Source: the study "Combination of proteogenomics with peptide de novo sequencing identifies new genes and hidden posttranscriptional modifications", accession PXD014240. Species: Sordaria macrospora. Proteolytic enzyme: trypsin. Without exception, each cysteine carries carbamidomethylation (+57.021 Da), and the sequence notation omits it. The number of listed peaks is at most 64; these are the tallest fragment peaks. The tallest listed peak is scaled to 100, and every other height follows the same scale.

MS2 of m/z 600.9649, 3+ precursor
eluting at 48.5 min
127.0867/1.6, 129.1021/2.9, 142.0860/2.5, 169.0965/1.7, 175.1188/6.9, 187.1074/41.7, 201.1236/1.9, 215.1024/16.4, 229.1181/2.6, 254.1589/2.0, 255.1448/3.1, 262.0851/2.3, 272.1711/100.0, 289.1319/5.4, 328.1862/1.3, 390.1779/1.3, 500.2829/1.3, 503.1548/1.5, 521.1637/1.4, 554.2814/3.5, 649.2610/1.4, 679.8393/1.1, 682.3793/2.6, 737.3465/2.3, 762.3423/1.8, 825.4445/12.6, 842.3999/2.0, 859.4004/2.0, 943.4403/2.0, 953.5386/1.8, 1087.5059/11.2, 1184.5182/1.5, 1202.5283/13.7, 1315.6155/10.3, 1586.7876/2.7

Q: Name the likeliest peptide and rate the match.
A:
1. DVIDGSTCKPLDLDPR 99%

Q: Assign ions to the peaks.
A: 175.1188 -> y1; 187.1074 -> a2; 201.1236 -> int ID-CO; 215.1024 -> b2; 229.1181 -> int ID; 254.1589 -> y2-H2O; 255.1448 -> y2-NH3; 262.0851 -> int TC; 272.1711 -> y2; 289.1319 -> int CK; 328.1862 -> b3; 390.1779 -> int TCK; 500.2829 -> y4; 554.2814 -> int PLDLD; 679.8393 -> y12 2+; 737.3465 -> y13 2+; 825.4445 -> y7; 953.5386 -> y8; 1586.7876 -> y14

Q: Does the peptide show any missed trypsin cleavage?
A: Count: 0.

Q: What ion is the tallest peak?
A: m/z 272.1711 is y2: the last 2 residues (PR), charge 1+.

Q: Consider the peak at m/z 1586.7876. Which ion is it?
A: The ion observed at m/z 1586.7876 is y14. It represents the last 14 residues (IDGSTCKPLDLDPR), charge 1+.